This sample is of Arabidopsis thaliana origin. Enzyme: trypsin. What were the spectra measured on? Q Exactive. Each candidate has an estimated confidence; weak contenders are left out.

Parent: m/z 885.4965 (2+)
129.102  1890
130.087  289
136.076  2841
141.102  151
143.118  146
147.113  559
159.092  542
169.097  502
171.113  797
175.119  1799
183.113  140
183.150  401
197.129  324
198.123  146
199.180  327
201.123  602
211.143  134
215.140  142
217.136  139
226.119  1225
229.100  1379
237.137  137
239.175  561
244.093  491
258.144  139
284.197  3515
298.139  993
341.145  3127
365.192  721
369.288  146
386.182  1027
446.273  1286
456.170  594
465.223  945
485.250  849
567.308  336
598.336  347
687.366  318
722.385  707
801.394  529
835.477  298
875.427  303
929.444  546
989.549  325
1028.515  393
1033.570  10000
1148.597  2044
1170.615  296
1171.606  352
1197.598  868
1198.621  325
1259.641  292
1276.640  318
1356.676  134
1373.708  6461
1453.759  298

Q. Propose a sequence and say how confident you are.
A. LGIIPQDPTLFEGTIR, probability 0.99

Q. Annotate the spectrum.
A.
- 143.118: a(2)
- 171.113: b(2)
- 175.119: y(1)
- 183.150: int IP-CO
- 197.129: int TL-H2O
- 198.123: int PQ-CO
- 211.143: int IP
- 215.140: int TL
- 226.119: int PQ
- 244.093: int QD
- 284.197: b(3)
- 341.145: int PQD
- 446.273: y(4)
- 722.385: y(6)
- 835.477: y(7)
- 1033.570: y(9)
- 1148.597: y(10)
- 1356.676: y(12)-NH3
- 1373.708: y(12)

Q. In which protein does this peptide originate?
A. ABC transporter C family member 5 (ABCC5, Q7GB25), residues 1345 to 1360 (shared; other genes: 1).

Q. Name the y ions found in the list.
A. y1, y4, y6, y7, y9, y10 and y12.

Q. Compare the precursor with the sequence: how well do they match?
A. From the calculated m/z, 885.4934, an error of +3.5 ppm follows.